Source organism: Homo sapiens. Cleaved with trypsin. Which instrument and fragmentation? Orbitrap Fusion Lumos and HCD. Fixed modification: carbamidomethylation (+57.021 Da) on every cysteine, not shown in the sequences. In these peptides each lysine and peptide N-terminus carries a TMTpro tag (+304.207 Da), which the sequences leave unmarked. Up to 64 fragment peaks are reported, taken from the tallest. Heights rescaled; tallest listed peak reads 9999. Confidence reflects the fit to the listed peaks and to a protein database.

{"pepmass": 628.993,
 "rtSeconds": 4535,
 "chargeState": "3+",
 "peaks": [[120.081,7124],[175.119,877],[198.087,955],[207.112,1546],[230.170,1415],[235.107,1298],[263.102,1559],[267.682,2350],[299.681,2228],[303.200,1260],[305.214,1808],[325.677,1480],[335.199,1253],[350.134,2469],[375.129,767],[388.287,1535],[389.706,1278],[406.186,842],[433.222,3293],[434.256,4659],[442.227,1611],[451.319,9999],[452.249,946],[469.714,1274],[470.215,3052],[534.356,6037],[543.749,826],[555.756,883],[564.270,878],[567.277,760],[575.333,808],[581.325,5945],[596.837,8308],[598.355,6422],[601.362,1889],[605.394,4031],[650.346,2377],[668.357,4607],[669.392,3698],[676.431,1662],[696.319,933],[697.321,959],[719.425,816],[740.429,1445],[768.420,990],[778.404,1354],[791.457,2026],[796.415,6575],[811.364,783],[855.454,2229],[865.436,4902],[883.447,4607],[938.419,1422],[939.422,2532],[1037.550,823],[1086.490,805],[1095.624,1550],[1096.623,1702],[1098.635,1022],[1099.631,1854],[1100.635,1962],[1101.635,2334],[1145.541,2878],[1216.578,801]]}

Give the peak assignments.
451.319 -> y1 +K, 598.355 -> y2 +M(+15.99), 299.681 -> y2(2+), 669.392 -> y3 +A, 335.199 -> y3(2+), 740.429 -> y4 +A, 855.454 -> y5 +D, 434.256 -> b1 +E, 581.325 -> b2 +F, 668.357 -> b3 +S, 796.415 -> b4 +Q, 883.447 -> b5 +S, 1145.541 -> b7 +FD, 1216.578 -> b8 +A, 534.356 -> y2-64, 267.682 -> y2-64(2+), 605.394 -> y3-64, 303.200 -> y3-64(2+), 676.431 -> y4-64, 791.457 -> y5-64, 650.346 -> b3-18, 778.404 -> b4-18, 865.436 -> b5-18, 768.420 -> a4, 207.112 -> int. FS-28, 235.107 -> int. FS, 263.102 -> int. FD, 350.134 -> int. SFD, 120.081 -> imm(F), 305.214 -> tag ion

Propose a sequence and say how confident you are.
EFSQSFDAAM(+15.99)K - 99%

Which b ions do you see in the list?
b1, b2, b3, b4, b5, b7 and b8.

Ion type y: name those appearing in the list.
y1, y2, y3, y4 and y5.